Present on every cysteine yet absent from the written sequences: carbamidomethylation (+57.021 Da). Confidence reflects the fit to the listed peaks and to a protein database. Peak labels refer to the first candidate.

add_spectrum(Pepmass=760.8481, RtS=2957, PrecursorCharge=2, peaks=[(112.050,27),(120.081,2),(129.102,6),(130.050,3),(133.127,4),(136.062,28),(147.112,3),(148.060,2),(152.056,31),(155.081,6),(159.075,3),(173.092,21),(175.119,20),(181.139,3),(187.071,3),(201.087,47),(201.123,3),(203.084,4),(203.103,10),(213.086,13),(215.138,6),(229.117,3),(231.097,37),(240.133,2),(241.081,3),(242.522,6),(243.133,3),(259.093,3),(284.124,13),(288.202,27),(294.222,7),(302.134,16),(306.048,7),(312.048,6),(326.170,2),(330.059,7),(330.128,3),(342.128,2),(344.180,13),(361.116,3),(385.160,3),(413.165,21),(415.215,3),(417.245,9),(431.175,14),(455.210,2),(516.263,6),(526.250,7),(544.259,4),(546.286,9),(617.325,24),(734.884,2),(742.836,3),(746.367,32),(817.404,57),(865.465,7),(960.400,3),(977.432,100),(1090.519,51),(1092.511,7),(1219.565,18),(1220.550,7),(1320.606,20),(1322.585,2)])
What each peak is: y1 +R (175.119) | y2 +L (288.202) | y3 +E (417.245) | y4 +E (546.286) | y5 +A (617.325) | y6 +E (746.367) | y7 +A (817.404) | y8 +C (977.432) | y9 +L (1090.519) | y10 +E (1219.565) | y11 +T (1320.606) | b2 +AE (201.087) | b3 +T (302.134) | b4 +E (431.175) | b5 +L (544.259) | y8-NH3 (960.400) | b3-H2O (284.124) | b4-H2O (413.165) | b5-H2O (526.250) | a2 (173.092) | a5 (516.263) | internal-ET-CO (203.103) | internal-ET-H2O (213.086) | internal-EL-CO (215.138) | internal-ET (231.097) | internal-EE-H2O (241.081) | internal-EL (243.133) | internal-EE (259.093) | internal-TEL-H2O (326.170) | internal-EAE (330.128) | internal-TEL (344.180) | internal-CAE (361.116)
Peptide matches:
#1 AETELCAEAEELR (99%)
Modifications: only the fixed ones | Monoisotopic mass: 1519.6824 Da | Organism: Homo sapiens

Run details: In terms of species, the sample is from Homo sapiens. Lysis, acetone precipitation, two-step trypsin digestion; some samples high-pH fractionated; nano-LC (100 cm column, 3 h gradient) on Orbitrap, data-dependent HCD; MaxQuant SILAC (13C6 Arg/Lys) quantification. The sample: strain: HCA2-hTert; material: primary fibroblasts; genotype: ATG5 knockout; treatment: heavy SILAC labeling (13C6 Arg, 13C6 Lys); time: 4 days of labeling; medium: SILAC MEM with 15% dialyzed FBS; setting: confluent quiescent culture; fraction: 1. The technique used to fragment the peptides was HCD.